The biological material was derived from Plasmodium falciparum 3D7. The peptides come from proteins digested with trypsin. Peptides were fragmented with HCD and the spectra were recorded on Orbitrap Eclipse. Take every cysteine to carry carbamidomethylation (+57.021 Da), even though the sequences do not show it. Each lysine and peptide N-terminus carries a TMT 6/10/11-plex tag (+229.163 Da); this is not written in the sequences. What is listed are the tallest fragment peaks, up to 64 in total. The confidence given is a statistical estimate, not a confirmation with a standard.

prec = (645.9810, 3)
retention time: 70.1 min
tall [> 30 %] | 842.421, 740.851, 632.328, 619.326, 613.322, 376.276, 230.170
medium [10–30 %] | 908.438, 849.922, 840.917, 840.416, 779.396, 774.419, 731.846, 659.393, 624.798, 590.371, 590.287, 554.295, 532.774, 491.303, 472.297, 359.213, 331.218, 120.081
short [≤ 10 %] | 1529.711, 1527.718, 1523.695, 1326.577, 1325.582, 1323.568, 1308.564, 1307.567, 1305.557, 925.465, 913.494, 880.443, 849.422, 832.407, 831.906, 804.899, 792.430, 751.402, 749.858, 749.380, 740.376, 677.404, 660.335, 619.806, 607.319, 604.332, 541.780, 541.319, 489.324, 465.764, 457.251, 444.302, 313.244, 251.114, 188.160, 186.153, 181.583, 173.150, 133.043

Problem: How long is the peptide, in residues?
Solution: 11 residues long.

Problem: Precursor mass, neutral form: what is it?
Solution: 1934.921 Da, the result of (m/z minus 1.00728) times 3.

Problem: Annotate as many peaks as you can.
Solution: {"376.28": "y1", "491.30": "y2", "590.37": "y3", "359.21": "b1", "472.30": "b2", "632.33": "b3", "779.40": "b4", "908.44": "b5", "532.77": "b6^2", "590.29": "b7^2", "659.39": "y4-H3PO4", "774.42": "y5-H3PO4", "465.76": "y6-H3PO4^2", "740.38": "y10-H3PO4^2", "624.80": "b8-H3PO4^2", "731.85": "b10-H3PO4^2", "331.22": "a1", "444.30": "a2", "604.33": "a3", "751.40": "a4", "880.44": "a5", "613.32": "precursor-H3PO4^3", "120.08": "imm F", "133.04": "imm C(cam)", "230.17": "intact tag"}

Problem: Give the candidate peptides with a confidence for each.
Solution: ELCFERDS[+79.9663]VDK
Reliability: 0.99

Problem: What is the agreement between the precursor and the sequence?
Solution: A theoretical m/z of 645.9811 puts the error at -0.2 ppm.

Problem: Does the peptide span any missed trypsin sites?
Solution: missed=1; after R6.